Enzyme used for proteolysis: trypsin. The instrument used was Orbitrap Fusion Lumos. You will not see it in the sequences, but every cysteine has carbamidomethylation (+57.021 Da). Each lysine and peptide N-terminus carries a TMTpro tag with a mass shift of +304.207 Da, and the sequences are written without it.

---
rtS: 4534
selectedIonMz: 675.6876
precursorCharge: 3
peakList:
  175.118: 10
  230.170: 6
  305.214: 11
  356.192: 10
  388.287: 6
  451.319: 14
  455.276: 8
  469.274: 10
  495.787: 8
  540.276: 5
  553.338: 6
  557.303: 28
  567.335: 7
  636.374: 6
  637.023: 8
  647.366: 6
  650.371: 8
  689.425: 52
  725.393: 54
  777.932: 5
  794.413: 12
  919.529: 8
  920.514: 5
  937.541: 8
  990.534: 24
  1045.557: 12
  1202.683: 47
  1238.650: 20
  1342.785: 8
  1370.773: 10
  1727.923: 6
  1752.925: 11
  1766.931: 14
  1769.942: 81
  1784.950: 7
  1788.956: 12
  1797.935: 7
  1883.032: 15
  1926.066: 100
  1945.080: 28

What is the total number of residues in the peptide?
The peptide has 15 residues.

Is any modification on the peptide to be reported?
Yes. To be listed: phosphorylation on S8.

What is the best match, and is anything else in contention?
RIDFTPVS[Phospho]PAPSPTR (confidence 0.99)

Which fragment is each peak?
175.118,y1
305.214,tag ion
356.192,y3-NH3
469.274,b5 2+
540.276,y5-NH3
557.303,y5
567.335,b7 2+
650.371,b9-H3PO4 2+
689.425,b3
725.393,y7
777.932,b12-H3PO4 2+
794.413,y8-H3PO4
919.529,b5-H2O
920.514,b5-NH3
937.541,b5
990.534,y10-H3PO4
1202.683,b8-H3PO4
1238.650,y12-H3PO4
1370.773,b10-H3PO4

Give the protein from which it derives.
PABIR family member 2 (Pabir2, Q6NZE7), residues 108 to 122.